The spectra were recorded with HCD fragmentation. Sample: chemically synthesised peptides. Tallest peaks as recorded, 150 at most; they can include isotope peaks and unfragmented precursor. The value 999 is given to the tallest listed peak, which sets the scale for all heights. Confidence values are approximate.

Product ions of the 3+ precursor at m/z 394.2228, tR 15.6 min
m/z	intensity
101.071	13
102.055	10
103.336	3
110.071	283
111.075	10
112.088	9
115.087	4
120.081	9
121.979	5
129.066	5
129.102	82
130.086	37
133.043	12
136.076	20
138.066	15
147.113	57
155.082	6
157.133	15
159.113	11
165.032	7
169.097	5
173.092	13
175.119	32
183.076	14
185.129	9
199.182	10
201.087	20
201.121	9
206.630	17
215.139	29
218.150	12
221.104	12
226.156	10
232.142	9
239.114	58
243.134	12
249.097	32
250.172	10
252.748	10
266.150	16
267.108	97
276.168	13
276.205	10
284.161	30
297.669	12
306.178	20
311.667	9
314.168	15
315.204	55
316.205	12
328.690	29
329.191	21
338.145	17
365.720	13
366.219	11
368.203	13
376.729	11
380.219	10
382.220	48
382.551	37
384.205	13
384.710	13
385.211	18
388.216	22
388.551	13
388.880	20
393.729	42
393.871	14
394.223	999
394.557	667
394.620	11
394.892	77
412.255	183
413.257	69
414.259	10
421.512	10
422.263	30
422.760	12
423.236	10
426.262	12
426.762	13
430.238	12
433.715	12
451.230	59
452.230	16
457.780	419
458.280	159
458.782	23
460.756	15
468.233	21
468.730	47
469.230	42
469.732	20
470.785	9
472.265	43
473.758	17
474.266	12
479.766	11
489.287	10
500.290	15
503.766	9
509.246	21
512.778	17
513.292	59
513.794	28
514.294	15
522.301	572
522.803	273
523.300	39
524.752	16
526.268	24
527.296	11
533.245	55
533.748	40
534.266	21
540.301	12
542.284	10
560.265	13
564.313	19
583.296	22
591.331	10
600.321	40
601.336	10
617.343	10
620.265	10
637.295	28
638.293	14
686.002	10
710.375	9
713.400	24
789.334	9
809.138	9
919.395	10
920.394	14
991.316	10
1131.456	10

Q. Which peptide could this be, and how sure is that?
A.
- HEALLQGRTR, 99%

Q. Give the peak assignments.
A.
175.119  y1
276.168  y2
489.287  y4
617.343  y5
365.720  y6^2+
422.263  y7^2+
457.780  y8^2+
522.301  y9^2+
267.108  b2
338.145  b3
451.230  b4
564.313  b5
414.259  y3-H2O
472.265  y4-NH3
600.321  y5-NH3
713.400  y6-NH3
513.292  y9-H2O^2+
249.097  b2-H2O
239.114  a2
423.236  a4
388.216  precursor-H2O^3+
394.223  precursor^3+
157.133  internal-AL-CO
173.092  internal-EA-CO
183.076  internal-EA-H2O
185.129  internal-AL
201.087  internal-EA
314.168  internal-EAL
412.255  internal-LLQG
101.071  Imm-Q
102.055  Imm-E
110.071  Imm-H
112.088  Imm-R-NH3
111.075  Imm-H iso1
366.219  y6^2+ iso1
388.551  precursor-H2O^3+ iso1
394.557  precursor^3+ iso1
394.892  precursor^3+ iso2
413.257  internal-LLQG iso1
422.760  y7^2+ iso1
452.230  b4 iso1
458.280  y8^2+ iso1
458.782  y8^2+ iso2
513.794  y9-H2O^2+ iso1
514.294  y9-H2O^2+ iso2
522.803  y9^2+ iso1
523.300  y9^2+ iso2

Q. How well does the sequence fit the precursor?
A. Referenced to the computed m/z of 394.2230, the error is -0.6 ppm.